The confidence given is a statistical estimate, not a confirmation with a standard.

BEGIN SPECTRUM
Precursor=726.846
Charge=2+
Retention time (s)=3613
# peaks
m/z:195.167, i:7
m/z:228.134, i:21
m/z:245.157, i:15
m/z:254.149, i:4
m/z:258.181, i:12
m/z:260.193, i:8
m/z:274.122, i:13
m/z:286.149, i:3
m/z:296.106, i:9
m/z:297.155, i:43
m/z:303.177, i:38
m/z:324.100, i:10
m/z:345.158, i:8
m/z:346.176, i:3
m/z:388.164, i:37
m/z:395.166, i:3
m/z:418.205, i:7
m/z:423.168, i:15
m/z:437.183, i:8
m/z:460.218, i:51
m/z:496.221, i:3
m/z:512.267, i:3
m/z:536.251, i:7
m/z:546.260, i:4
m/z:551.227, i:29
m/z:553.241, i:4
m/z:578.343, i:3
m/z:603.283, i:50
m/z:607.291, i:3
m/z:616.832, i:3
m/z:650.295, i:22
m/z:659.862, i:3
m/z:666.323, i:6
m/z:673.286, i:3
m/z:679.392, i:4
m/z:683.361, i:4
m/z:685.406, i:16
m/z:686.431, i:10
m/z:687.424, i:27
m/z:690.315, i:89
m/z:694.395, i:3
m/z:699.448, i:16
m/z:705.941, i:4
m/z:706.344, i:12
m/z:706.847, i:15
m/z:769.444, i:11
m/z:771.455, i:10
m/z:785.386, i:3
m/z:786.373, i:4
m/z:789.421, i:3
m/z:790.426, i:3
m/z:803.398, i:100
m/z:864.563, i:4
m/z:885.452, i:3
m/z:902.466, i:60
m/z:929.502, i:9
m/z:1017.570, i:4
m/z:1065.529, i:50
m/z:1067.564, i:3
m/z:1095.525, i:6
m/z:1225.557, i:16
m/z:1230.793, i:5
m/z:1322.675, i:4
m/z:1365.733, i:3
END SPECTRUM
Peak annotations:
m/z 303.177: y2
m/z 418.205: y3
m/z 546.260: y4
m/z 603.283: y5
m/z 690.315: y6
m/z 803.398: y7
m/z 902.466: y8
m/z 1065.529: y9
m/z 1225.557: y10
m/z 228.134: b2
m/z 388.164: b3
m/z 551.227: b4
m/z 650.295: b5
m/z 286.149: y2-NH3
m/z 673.286: y6-NH3
m/z 785.386: y7-H2O
m/z 786.373: y7-NH3
m/z 274.122: internal-LC[+57.0215]
m/z 296.106: internal-C[+57.0215]Y-CO
m/z 324.100: internal-C[+57.0215]Y
m/z 423.168: internal-C[+57.0215]YV
m/z 437.183: internal-LC[+57.0215]Y
m/z 536.251: internal-LC[+57.0215]YV
Suggested sequence: [+43.0058]-ALC[+57.0215]YVISGQDQR, probability 99%
Modified residues: carbamylation on the N-terminus and carbamidomethylation on C3; Calculated monoisotopic mass: 1451.6827 Da; Share of listed intensity explained: 62%; Bond coverage: 9 of 11; Organism: Homo sapiens; Precursor neutral mass: 1451.677 Da

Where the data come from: Organism: Homo sapiens. Recorded for this sample: strain: BT-474; material: cultured breast cancer cells; extract: full proteome, hydrophilic strong anion exchange fractionation; fraction: 7. Enzyme used for proteolysis: trypsin. Fragmentation type: HCD.